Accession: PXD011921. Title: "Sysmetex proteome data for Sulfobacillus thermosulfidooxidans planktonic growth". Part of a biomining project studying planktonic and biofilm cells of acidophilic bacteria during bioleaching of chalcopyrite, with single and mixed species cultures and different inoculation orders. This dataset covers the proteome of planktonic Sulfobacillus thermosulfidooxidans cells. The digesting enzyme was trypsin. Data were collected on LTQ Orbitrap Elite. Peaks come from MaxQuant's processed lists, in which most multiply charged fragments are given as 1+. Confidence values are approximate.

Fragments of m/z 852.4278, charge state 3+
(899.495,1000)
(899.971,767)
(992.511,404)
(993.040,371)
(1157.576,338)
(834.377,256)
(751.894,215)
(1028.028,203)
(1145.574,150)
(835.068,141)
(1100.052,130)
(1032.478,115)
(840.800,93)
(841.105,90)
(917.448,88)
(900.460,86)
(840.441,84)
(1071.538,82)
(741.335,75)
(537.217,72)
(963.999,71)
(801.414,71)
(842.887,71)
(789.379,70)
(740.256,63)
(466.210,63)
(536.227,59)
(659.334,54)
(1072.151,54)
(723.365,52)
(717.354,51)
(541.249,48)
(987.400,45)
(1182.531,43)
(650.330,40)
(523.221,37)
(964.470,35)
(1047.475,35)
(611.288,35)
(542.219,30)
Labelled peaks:
* 659.334 = y12^2+
* 723.365 = y14^2+ +GA
* 751.894 = y15^2+ +G
* 801.414 = y16^2+ +V
* 899.495 = y18^2+ +PV
* 963.999 = y19^2+ +E
* 992.511 = y20^2+ +G
* 1028.028 = y21^2+ +A
* 1071.538 = y22^2+ +S
* 1100.052 = y23^2+ +G
* 1157.576 = y24^2+ +D
* 1032.478 = y9-18
* 650.330 = y12-18^2+
* 611.288 = b7-18
* 899.971 = b20-17^2+
* 1182.531 = b25-17^2+
* 900.460 = b20-17^2+ iso1
Best candidate: QIDGSAGEPVVGGAPAVGRPAMAYER [90%]
PTMs: none; Chemical formula: C109H175N33O36S; Calculated monoisotopic mass: 2554.2598 Da; Error: +0.7 ppm; Backbone bonds with an ion: 11 of 25; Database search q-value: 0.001; Order not shown by the fragments: Q1-I2, P9-V10, G13-A14, P15-R26